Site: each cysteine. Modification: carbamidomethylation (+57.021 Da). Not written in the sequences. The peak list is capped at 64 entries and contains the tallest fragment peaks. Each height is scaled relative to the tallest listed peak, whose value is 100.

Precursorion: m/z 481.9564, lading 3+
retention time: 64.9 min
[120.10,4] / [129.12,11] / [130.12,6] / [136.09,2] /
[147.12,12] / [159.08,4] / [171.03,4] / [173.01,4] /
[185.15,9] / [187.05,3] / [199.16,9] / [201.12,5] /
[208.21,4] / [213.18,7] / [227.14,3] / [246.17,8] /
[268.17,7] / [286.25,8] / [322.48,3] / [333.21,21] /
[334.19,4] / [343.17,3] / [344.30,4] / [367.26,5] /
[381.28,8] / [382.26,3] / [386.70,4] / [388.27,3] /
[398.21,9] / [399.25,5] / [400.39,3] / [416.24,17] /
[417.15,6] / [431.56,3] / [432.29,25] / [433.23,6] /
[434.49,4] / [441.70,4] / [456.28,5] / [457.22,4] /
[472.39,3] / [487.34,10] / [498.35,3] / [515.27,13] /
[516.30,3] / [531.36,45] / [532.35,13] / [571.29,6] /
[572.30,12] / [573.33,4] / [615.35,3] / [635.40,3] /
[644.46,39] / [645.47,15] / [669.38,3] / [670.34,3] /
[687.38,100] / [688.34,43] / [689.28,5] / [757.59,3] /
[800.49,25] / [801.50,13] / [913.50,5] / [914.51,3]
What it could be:
#1 RTASVGDIIVVSVK: 99%
Mods: none | Calculated mass: 1442.8457 Da | Precursor error: +1.2 ppm | Matched intensity: 75% | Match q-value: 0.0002 | Protein: Large ribosomal subunit protein uL14 (rplN, A0A147ITF5) | Measured neutral mass: 1442.847 Da | Residues the ladder does not order: R1-S4
Labelled peaks: 687.38 [b7]; 531.36 [y5]; 688.34 [b7 isotope]; 644.46 [y6]; 800.49 [b8]; 432.29 [y4]; 333.21 [y3]; 416.24 [b4]; 645.47 [y6 isotope]; 515.27 [b5]; 532.35 [y5 isotope]; 801.50 [b8 isotope]; 147.12 [y1]; 572.30 [b6]; 129.12 [a1 or y1-H2O]; 487.34 [a5]; 398.21 [b4-H2O]; 246.17 [y2]; 433.23 [y4 isotope]; 417.15 [b4 isotope]; 913.50 [b9]; 344.30 [b7++]; 573.33 [b6 isotope]; 757.59 [y7]; 670.34 [b7-NH3]; 516.30 [b5 isotope]; 914.51 [b9 isotope]; 669.38 [b7-H2O]

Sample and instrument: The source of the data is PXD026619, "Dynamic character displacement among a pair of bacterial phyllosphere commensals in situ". The study covers Rhizobium sp. Leaf68 and Sphingomonas sp. Leaf257. Cell pellets lysed in urea with sonication, reduced, alkylated, trypsin digested, C18 desalted; analysed by nanoUPLC on Orbitrap Fusion Tribrid, 3% ACN/0.1% FA resolubilization. Proteolysis: trypsin. Instrument: Orbitrap Fusion (fragmentation by HCD). Low-resolution MS/MS; allow 0.5 m/z on fragment masses.